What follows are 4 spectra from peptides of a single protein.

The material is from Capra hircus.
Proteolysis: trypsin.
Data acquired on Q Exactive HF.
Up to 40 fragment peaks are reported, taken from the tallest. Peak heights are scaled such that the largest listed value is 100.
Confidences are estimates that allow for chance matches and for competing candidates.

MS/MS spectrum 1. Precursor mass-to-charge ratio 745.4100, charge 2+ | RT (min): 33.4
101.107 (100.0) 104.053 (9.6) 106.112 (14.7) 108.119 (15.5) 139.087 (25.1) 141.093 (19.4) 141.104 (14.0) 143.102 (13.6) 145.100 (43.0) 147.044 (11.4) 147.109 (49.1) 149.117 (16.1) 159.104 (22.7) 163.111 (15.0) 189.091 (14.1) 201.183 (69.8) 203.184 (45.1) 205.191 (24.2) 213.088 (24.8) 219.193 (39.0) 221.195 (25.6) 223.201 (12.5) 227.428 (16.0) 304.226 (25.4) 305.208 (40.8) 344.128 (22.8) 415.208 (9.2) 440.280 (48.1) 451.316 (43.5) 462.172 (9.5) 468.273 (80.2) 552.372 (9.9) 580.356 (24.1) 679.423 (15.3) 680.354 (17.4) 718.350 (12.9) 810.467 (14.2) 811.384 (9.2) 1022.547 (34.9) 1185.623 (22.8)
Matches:
1. (itraq8)-YPDMVEK(itraq8) | 98%
Fragment assignments:
468.273 b1
440.280 a1
451.316 y1
1022.547 y6
580.356 y2
344.128 internal-PDM
680.354 b3
679.423 y3
810.467 y4
104.053 immonium M
811.384 b4

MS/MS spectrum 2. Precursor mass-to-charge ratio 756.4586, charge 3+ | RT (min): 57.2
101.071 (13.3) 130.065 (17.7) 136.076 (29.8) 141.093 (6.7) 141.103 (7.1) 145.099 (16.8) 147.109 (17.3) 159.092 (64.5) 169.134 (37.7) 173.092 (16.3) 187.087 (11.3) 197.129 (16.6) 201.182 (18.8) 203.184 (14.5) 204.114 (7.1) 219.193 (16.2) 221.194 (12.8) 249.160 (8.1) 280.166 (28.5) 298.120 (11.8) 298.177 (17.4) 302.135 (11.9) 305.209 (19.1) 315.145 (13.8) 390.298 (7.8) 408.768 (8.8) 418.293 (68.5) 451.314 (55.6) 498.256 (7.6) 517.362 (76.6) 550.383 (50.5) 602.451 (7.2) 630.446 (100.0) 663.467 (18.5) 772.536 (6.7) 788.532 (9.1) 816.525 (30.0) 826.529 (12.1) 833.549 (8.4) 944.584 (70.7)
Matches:
1. (itraq8)-IVLWQPVTAEYIVK(itraq8) | 99%
Fragment assignments:
630.446 b3
517.362 b2
944.584 b5
418.293 b1
159.092 immonium W
451.314 y1
550.383 y2
169.134 internal-PV-CO
816.525 b4
136.076 immonium Y
280.166 internal-PVT-H2O
305.209 cleaved tag
663.467 y3
298.177 internal-PVT
197.129 internal-PV
173.092 internal-TA
315.145 internal-WQ
101.071 immonium Q
826.529 y4
302.135 internal-TAE
788.532 a4
390.298 a1
498.256 internal-PVTAE
602.451 a3

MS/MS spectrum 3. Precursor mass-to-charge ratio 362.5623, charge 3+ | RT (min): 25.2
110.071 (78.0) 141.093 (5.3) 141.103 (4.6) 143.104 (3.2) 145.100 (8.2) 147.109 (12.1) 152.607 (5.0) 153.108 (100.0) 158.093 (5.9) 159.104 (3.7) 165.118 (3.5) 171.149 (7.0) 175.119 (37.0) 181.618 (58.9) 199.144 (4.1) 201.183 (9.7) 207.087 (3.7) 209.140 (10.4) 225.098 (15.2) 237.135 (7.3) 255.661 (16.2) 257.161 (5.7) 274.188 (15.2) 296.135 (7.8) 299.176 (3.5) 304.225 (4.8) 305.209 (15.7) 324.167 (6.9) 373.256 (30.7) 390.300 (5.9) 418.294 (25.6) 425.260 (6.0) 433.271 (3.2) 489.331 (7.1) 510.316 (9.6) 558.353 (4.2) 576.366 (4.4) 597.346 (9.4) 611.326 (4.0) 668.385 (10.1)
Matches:
1. (itraq8)-IASHVVR | 99%
Fragment assignments:
110.071 immonium H
175.119 y1
373.256 y3
418.294 b1
255.661 y4++
225.098 internal-SH
274.188 y2
209.140 internal-HV-CO
668.385 y6
510.316 y4
597.346 y5
296.135 internal-ASH
237.135 internal-HV
489.331 b2
171.149 internal-VV-CO
324.167 internal-SHV
390.300 a1
158.093 y1-NH3
257.161 y2-NH3
576.366 b3
558.353 b3-H2O
199.144 internal-VV
207.087 internal-SH-H2O
299.176 y5++

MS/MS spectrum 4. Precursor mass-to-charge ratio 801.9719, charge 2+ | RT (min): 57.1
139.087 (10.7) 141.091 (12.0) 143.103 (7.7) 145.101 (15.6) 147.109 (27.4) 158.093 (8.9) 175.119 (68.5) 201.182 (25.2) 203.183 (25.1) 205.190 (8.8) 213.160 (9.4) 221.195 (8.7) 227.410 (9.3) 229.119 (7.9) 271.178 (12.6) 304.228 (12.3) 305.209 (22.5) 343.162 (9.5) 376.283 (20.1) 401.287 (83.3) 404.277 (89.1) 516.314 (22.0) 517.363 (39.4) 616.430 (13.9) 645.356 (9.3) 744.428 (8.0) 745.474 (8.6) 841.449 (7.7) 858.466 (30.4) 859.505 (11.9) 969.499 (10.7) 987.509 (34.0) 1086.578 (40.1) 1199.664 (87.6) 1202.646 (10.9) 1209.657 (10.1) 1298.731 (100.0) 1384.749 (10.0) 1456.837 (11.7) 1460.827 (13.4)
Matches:
1. (itraq8)-VLVENVEDLIR | 99%
Fragment assignments:
404.277 b1
1199.664 y10
401.287 y3
175.119 y1
1086.578 y9
517.363 b2
987.509 y8
858.466 y7
516.314 y4
376.283 a1
616.430 b3
271.178 y2-NH3
1202.646 b8
969.499 y8-H2O
343.162 internal-VEN
213.160 internal-LV
645.356 y5
158.093 y1-NH3
745.474 b4
744.428 y6
229.119 internal-VE
841.449 y7-NH3

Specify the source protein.
Carboxypeptidase B2 (CPB2, A0A8C2Y3C6).

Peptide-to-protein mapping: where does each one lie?
IVLWQPVTAEYIVK (108-121), VLVENVEDLIR (150-160), YPDMVEK (197-203), IASHVVR (472-478).

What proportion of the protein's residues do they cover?
Of 480 residues, they cover 39 (8%).